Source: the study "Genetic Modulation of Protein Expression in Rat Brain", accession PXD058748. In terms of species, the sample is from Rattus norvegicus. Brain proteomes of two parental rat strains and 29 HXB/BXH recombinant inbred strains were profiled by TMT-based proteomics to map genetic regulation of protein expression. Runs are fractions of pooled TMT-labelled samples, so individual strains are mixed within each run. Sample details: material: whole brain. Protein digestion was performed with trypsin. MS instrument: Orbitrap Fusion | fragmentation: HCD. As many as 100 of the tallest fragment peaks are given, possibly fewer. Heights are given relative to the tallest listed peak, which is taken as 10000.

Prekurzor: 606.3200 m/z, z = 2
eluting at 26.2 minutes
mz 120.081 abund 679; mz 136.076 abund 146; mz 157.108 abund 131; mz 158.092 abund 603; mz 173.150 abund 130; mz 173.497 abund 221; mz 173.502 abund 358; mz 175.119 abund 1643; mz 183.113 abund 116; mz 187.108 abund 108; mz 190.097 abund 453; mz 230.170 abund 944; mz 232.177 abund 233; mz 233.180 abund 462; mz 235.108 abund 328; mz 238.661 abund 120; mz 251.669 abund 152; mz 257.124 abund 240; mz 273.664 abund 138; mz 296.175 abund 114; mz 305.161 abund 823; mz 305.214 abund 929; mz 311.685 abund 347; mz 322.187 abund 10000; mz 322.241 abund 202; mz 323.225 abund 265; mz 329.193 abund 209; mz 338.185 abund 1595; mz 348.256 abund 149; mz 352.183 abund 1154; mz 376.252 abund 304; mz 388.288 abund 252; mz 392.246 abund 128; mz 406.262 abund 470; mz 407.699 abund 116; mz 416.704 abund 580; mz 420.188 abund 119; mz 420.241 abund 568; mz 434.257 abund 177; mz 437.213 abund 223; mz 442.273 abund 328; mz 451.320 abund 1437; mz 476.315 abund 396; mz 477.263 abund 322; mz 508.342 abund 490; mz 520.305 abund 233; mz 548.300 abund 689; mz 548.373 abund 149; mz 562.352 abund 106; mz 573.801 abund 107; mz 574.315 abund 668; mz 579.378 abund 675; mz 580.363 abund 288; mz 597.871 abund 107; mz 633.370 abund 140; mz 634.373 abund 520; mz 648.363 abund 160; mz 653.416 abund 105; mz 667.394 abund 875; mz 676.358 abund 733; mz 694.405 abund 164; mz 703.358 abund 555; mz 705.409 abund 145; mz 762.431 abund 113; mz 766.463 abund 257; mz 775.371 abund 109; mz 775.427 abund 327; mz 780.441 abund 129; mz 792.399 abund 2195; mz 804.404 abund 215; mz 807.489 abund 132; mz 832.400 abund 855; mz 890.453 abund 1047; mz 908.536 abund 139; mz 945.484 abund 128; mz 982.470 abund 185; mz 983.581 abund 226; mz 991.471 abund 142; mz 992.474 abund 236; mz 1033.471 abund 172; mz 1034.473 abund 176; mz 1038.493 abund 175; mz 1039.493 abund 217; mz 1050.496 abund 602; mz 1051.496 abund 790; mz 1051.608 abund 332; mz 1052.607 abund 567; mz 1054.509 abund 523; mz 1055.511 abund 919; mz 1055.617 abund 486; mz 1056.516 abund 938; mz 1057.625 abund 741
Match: (tmtpro)-DGAQVDFR 99%
Elemental formula: C46[13C]7H83N13[15N]2O17
Matched intensity: 45%
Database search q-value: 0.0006
Order not fixed by the main ion series: none
Explained peaks: 120.081 = imm. F | 157.108 = y1-H2O | 158.092 = y1-NH3 | 175.119 = y1 | 257.124 = internal GAQ | 305.161 = y2-NH3 | 305.214 = intact tag | 322.187 = y2 | 392.246 = a1 | 420.188 = y3-NH3 | 420.241 = b1 | 437.213 = y3 | 477.263 = b2 | 520.305 = a3 | 548.300 = b3 | 648.363 = a4 | 676.358 = b4 | 775.371 = y7-NH3 | 775.427 = b5 | 792.399 = y7 | 890.453 = b6